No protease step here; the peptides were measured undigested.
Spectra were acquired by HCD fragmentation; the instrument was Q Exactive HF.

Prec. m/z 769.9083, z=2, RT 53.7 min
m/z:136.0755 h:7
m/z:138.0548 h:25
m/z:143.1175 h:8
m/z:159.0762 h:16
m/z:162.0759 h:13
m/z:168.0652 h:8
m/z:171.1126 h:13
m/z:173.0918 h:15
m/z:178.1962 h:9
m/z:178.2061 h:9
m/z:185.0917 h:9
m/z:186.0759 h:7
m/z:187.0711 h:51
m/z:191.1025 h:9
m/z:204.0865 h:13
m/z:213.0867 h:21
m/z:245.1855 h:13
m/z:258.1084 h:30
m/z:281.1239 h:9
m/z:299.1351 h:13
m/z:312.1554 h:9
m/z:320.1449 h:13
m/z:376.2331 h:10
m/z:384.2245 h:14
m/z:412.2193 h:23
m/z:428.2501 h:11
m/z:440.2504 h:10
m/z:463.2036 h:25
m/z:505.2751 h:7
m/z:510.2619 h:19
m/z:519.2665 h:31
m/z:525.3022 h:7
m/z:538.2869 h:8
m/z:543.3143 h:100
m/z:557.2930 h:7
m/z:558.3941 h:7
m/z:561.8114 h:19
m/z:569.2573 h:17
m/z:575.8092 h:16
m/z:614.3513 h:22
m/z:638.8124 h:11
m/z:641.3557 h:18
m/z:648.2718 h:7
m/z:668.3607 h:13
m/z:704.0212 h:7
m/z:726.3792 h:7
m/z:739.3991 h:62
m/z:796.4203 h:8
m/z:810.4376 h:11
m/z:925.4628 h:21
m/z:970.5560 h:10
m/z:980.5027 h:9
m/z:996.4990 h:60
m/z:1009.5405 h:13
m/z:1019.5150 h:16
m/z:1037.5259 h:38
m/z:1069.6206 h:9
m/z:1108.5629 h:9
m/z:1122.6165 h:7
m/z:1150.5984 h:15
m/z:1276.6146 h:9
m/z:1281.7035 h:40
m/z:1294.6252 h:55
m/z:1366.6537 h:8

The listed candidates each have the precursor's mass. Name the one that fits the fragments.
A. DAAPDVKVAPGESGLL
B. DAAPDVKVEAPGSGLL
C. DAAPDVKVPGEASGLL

B fits best.

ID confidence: 0.99
Interpreted peaks:
m/z 143.1175: int GL-CO
m/z 159.0762: a2
m/z 171.1126: int GL
m/z 185.0917: int PD-CO
m/z 187.0711: b2
m/z 213.0867: int PD
m/z 245.1855: y2
m/z 258.1084: b3
m/z 299.1351: int PGSG
m/z 312.1554: int PDV
m/z 412.2193: int PGSGL
m/z 428.2501: y5-H2O
m/z 440.2504: int PDVK
m/z 525.3022: y6-H2O
m/z 543.3143: y6
m/z 569.2573: b6
m/z 614.3513: y7
m/z 638.8124: b14-H2O++
m/z 641.3557: y13++
m/z 668.3607: y14-NH3++
m/z 796.4203: b8
m/z 925.4628: b9
m/z 970.5560: y10
m/z 996.4990: b10
m/z 1069.6206: y11
m/z 1276.6146: b14-H2O
m/z 1281.7035: y13
m/z 1294.6252: b14